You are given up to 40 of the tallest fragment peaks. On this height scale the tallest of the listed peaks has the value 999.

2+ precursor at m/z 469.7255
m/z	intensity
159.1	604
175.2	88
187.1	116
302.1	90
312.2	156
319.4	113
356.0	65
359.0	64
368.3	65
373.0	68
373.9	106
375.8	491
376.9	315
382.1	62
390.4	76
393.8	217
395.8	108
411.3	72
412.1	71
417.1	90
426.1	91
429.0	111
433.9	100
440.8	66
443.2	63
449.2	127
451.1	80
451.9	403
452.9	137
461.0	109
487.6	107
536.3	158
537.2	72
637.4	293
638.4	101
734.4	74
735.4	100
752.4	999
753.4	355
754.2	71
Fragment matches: y1 +R = 175.2, y2 +H = 312.2, y3 +H = 449.2, y4 +S = 536.3, y5 +T = 637.4, y5++ = 319.4, y6 +D = 752.4, b2 +SV = 187.1, b3 +D = 302.1, y6-H2O = 734.4, a2 = 159.1, p-H2O++ = 461.0, y4 isotope = 537.2, y5 isotope = 638.4, y6 isotope = 753.4
Possible sequences:
- SVDTSHHR | 99%
Modifications: none | Formula: C37H59N15O14 | Precursor mass error: -0.2 ppm | Precursor neutral mass: 937.436 Da | Cleavage: one end was not made by the enzyme | Residues whose order the peaks leave open: S1-V2

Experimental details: An anaerobic enrichment culture dominated by Acetobacterium wieringae (with a minor Comamonas sp.) was grown on H2/bicarbonate with or without isoprene to find proteins involved in isoprene reduction to methylbutene. Label-free comparative metaproteomics of replicate cultures from both conditions was combined with metagenome-assembled genomes. Conditions of this sample: organism: enrichment culture (Acetobacterium wieringae and Comamonas sp.); material: cells; medium: H2/bicarbonate minimal medium; treatment: isoprene; time: 10 days. The protease here was trypsin. The measurements used Orbitrap Fusion Lumos as the mass spectrometer and HCD for fragmentation. Expect fragment mass errors of up to 0.5 m/z.